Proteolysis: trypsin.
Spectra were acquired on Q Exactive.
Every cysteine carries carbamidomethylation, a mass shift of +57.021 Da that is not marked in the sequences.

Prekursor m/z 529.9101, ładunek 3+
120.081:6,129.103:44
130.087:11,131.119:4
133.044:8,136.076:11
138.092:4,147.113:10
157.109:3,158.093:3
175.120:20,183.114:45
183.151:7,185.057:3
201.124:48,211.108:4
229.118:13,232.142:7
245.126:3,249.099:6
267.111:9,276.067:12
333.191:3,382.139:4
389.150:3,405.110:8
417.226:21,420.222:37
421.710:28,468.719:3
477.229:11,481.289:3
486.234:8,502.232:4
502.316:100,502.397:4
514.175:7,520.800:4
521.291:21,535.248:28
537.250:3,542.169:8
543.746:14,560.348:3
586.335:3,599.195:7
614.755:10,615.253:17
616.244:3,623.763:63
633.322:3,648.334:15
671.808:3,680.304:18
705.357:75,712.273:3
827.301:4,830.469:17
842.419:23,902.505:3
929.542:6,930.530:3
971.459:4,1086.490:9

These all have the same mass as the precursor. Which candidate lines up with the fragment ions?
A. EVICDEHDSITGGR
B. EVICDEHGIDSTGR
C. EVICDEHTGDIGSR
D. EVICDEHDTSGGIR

Selected: B, EVICDEHGIDSTGR.

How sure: 0.99
Ion assignments: imm C(cam) = 133.044, y1-H2O+ = 157.109, y1-NH3+ = 158.093, y1+ = 175.120, a2+ = 201.124, b2-H2O+ = 211.108, b2+ = 229.118, y2+ = 232.142, internal EH-H2O = 249.099, internal EH = 267.111, internal CD = 276.067, y3+ = 333.191, internal DEH = 382.139, internal ICD = 389.150, internal CDE = 405.110, y4+ = 420.222, y8++ = 421.710, y9-H2O++ = 477.229, y9++ = 486.234, b4+ = 502.232, y5+ = 535.248, internal CDEH = 542.169, y10++ = 543.746, y11-H2O++ = 614.755, y11-NH3++ = 615.253, y11++ = 623.763, y6+ = 648.334, y12++ = 680.304, y7+ = 705.357, y8+ = 842.419, y9+ = 971.459, y10+ = 1086.490